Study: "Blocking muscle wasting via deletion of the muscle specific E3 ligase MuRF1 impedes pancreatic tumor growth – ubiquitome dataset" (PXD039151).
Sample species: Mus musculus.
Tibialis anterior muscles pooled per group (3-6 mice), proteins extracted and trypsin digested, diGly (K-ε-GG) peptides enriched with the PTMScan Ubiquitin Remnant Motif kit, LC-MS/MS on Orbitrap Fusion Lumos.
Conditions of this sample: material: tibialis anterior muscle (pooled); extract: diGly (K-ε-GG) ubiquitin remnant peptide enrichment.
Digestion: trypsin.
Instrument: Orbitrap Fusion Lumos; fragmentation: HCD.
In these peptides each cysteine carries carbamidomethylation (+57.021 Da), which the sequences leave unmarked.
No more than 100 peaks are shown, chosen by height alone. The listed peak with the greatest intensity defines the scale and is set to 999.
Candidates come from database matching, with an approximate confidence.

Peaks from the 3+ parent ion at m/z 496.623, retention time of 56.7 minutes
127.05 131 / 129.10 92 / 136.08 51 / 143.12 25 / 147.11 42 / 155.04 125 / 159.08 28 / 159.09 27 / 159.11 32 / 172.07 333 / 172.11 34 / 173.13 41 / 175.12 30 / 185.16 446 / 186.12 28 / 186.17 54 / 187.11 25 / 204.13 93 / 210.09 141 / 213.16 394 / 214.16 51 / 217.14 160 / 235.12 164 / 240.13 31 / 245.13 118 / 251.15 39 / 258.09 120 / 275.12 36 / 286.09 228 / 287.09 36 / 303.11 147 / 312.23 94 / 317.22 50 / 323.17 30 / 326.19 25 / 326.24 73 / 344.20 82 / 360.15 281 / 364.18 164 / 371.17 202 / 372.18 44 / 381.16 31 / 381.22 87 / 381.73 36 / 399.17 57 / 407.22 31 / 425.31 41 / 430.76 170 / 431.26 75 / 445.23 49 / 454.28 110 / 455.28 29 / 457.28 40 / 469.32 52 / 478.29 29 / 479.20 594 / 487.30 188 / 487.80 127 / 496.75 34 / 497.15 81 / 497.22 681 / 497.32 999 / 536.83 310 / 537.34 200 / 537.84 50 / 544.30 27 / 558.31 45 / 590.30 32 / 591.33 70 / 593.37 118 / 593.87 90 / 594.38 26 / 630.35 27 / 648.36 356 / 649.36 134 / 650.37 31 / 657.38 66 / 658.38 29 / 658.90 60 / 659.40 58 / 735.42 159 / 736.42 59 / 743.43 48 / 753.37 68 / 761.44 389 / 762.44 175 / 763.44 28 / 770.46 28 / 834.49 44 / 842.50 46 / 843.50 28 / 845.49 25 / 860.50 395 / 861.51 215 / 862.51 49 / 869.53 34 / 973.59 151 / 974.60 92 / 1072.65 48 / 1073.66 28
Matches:
1) GNMIVIVLGHHLGK (confident, 99%)
Formula: C67H114N20O16S
Share of listed intensity explained: 59%
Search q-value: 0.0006
Neutral mass: 1486.847 Da
Peptide ends: one end was not made by the enzyme
Explained peaks:
IV-CO internal 185.16
y8 860.50
IV internal 213.16
y7 761.44
y6 648.36
b2 172.07
y10 2+ 536.83
b3-NH3 286.09
y8 13C 861.51
y10 2+ 13C 537.34
y9 2+ 487.30
y7 13C 762.44
y8 2+ 430.76
MI-CO internal 217.14
y9 973.59
b3 303.11
y6 13C 649.36
y9 2+ 13C 487.80
b2-NH3 155.04
MI internal 245.13
y11 2+ 593.37
y4 454.28
VIV internal 312.23
y2 204.13
y1-H2O 129.10
y9 13C 974.60
y11 2+ 13C 593.87
y7 2+ 381.22
MIV internal 344.20
y8 2+ 13C 431.26
IVI internal 326.24
y5 591.33
y12 2+ 658.90
y12 2+ 13C 659.40
b4-NH3 399.17
IV-CO internal 13C 186.17
IV internal 13C 214.16
y10 2+ 13C2 537.84
y3 317.22
y8 13C2 862.51
LGHH internal 445.23
y10 1072.65
y1 147.11
IVIV internal 425.31
MIVI internal 457.28
HL internal 251.15
y7 2+ 13C 381.73
a3 275.12
b3-NH3 13C 287.09
y3 2+ 159.11
y6 13C2 650.37
y4 13C 455.28
y7 13C2 763.44
y10 13C 1073.66
y2-H2O 186.12
y11 2+ 13C2 594.38
y2-NH3 187.11